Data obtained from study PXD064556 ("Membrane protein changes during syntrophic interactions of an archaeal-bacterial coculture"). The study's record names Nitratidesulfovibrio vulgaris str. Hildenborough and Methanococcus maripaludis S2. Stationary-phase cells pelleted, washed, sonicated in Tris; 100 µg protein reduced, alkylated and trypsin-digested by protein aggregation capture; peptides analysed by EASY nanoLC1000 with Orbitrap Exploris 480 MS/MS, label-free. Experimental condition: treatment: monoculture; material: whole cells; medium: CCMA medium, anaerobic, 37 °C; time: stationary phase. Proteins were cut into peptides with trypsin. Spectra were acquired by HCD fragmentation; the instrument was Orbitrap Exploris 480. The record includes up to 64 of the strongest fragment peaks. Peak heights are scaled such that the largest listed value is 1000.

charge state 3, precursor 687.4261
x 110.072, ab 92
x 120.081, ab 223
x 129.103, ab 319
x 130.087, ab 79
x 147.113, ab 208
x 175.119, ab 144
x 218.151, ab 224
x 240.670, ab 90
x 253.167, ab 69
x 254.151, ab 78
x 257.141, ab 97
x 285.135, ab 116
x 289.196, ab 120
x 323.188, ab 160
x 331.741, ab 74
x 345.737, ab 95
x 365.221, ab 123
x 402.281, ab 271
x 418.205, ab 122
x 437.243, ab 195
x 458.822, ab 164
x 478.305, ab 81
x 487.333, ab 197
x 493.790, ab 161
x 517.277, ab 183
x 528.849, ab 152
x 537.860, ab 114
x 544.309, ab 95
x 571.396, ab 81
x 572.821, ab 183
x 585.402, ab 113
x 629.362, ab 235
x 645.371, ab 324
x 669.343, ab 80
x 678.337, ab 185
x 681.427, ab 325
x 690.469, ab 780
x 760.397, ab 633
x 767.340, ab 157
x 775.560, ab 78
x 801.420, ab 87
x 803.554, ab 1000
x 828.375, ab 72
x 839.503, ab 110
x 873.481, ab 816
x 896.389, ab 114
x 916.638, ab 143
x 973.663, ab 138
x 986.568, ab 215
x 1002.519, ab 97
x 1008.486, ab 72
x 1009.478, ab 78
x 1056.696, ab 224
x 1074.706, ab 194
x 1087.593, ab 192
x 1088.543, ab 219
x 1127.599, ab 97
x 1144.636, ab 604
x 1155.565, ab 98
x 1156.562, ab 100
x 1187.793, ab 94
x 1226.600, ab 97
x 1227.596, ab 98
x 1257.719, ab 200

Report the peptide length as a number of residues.
It has 18 residues.

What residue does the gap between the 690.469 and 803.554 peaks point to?
The match is leucine or isoleucine (L/I): gap 113.085, residue mass 113.084.

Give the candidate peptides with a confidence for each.
1. LRIPPLILGTILDKVNER	firm, 99%

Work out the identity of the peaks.
803.554 -> b7 | 873.481 -> y7 | 690.469 -> b6 | 760.397 -> y6 | 1144.636 -> y10 | 681.427 -> precursor-H2O+++ | 645.371 -> y5 | 402.281 -> b7++ | 629.362 -> y11++ | 1056.696 -> b10-H2O | 986.568 -> y8 | 1257.719 -> y11 | 487.333 -> b9++ | 437.243 -> y7++ | 1074.706 -> b10 | 517.277 -> y4 | 572.821 -> y10++ | 458.822 -> b8++ | 493.790 -> y8++ | 323.188 -> y5++ | 528.849 -> b10-H2O++ | 175.119 -> y1 | 916.638 -> b8 | 973.663 -> b9 | 418.205 -> y3 | 289.196 -> b5++ | 537.860 -> b10++ | 839.503 -> y15++ | 1127.599 -> y10-NH3 | 345.737 -> b6++ | 544.309 -> y9++ | 1187.793 -> b11 | 240.670 -> b4++ | 775.560 -> a7 | 253.167 -> b2-NH3